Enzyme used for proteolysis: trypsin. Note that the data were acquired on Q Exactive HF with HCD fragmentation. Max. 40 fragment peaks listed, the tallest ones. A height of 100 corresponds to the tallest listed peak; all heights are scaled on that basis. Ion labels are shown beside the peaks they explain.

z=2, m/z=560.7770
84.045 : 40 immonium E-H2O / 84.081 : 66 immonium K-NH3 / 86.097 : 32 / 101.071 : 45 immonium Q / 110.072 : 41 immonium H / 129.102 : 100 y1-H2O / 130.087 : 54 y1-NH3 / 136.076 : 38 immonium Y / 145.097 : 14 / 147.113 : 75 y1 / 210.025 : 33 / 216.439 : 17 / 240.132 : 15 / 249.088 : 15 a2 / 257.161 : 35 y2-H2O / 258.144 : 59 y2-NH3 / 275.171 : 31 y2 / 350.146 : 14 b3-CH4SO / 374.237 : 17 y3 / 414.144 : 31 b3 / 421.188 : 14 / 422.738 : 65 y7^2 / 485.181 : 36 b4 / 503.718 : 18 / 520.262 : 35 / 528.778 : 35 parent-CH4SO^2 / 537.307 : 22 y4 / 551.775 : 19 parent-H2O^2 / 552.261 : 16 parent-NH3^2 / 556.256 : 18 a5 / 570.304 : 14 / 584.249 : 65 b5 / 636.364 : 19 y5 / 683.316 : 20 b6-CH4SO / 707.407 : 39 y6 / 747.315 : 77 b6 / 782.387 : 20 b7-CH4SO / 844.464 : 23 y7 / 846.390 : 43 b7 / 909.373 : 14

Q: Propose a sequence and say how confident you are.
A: M(+15.99)EHAVYVQK (0.99)

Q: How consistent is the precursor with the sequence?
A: Error +1.0 ppm vs. calculated m/z 560.7764.